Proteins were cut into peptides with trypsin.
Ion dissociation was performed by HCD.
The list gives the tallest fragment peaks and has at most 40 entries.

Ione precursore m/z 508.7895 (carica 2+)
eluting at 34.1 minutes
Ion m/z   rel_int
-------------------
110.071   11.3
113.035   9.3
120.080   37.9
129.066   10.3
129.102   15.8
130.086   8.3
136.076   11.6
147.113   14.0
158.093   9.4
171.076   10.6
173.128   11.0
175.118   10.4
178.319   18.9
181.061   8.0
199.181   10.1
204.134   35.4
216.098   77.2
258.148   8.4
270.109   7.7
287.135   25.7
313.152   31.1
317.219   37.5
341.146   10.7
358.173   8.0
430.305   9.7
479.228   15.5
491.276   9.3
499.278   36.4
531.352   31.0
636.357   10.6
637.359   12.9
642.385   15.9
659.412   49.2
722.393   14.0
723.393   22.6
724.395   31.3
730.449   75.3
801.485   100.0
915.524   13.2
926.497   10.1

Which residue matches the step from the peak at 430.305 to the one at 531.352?
The gap comes to 101.047. The residue that fits is threonine (T), residue mass 101.048.

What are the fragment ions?
147.113 (y1) | 204.134 (y2) | 317.219 (y3) | 430.305 (y4) | 531.352 (y5) | 659.412 (y6) | 730.449 (y7) | 801.485 (y8) | 915.524 (y9) | 216.098 (b2) | 287.135 (b3) | 358.173 (b4) | 129.102 (y1-H2O) | 130.086 (y1-NH3) | 642.385 (y6-NH3) | 270.109 (b3-NH3) | 341.146 (b4-NH3)

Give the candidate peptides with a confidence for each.
TNAAQTIIGK
P(correct): 0.99